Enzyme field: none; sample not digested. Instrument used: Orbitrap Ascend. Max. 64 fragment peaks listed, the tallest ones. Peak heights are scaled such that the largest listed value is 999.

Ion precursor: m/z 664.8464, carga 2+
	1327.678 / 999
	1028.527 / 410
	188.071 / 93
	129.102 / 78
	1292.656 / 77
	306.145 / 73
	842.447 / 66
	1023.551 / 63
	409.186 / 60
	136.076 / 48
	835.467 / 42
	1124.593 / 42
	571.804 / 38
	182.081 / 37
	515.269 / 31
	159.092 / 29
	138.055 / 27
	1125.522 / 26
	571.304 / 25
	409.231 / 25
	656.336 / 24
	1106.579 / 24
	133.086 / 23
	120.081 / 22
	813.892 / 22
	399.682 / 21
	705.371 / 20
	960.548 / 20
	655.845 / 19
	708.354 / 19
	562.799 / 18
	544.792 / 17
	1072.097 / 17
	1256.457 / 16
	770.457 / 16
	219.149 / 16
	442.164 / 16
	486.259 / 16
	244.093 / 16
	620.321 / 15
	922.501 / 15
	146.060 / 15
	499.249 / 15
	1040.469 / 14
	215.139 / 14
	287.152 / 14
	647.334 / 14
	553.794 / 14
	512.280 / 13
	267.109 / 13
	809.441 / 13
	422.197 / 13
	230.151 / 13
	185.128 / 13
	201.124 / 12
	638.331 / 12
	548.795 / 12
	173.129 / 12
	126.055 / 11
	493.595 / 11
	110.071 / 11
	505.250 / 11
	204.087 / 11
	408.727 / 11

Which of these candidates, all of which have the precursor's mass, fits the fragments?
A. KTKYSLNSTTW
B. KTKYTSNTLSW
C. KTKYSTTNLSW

The answer is A, KTKYSLNSTTW.

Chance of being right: 0.99
Marked peaks: immonium Y = 136.076, immonium W = 159.092, b2 = 230.151, y2 = 306.145, b7-18^2+ = 409.231, b9^2+ = 512.280, b10-18^2+ = 553.794, b10^2+ = 562.799, precursor-18^2+ = 655.845, precursor-17^2+ = 656.336, b7 = 835.467, b8 = 922.501, b9 = 1023.551, b10-18 = 1106.579, b10 = 1124.593